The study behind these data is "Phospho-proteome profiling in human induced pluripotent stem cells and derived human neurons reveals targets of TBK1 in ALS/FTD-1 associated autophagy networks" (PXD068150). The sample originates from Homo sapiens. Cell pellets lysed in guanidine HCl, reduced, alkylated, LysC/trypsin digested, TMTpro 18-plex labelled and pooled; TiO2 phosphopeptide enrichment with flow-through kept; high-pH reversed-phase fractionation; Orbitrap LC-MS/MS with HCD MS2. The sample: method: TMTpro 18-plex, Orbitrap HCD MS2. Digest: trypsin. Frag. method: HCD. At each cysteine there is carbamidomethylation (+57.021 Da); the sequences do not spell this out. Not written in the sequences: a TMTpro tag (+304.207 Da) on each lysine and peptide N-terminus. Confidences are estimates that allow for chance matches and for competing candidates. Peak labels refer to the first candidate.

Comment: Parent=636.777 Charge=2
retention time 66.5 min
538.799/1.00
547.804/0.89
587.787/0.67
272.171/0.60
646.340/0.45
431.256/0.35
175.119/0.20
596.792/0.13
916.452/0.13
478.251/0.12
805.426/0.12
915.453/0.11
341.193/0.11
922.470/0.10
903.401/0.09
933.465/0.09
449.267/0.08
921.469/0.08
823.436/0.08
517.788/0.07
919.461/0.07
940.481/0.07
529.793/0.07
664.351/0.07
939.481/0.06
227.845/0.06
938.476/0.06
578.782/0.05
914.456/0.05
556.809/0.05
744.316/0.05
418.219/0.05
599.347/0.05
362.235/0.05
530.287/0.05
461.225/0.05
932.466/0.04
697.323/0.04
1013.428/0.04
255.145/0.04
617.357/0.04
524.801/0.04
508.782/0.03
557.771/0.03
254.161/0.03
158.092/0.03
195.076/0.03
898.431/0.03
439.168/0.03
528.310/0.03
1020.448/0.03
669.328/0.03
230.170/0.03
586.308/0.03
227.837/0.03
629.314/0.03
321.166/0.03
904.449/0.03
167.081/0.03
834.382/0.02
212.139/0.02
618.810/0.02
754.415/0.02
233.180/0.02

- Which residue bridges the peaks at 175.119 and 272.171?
  The residue matching the gap of 97.052 is proline (P), residue mass 97.053.

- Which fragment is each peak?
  [(158.092, "y1-17"), (175.119, "y1"), (254.161, "y2-18"), (255.145, "y2-17"), (272.171, "y2"), (341.193, "y3-98"), (362.235, "b1"), (431.256, "b2-98"), (439.168, "y3"), (478.251, "y4-98"), (528.310, "b3-98"), (587.787, "prec-98(2+)"), (599.347, "b4-98"), (646.340, "y6-98"), (669.328, "a4"), (697.323, "b4"), (744.316, "y6"), (834.382, "b5"), (903.401, "b6-98")]

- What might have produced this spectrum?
  1. GS[Phospho]PAHS[Phospho]PR, confident

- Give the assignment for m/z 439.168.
  mz=439.168; ion=y3; description=the last 3 residues (SPR), charge 1+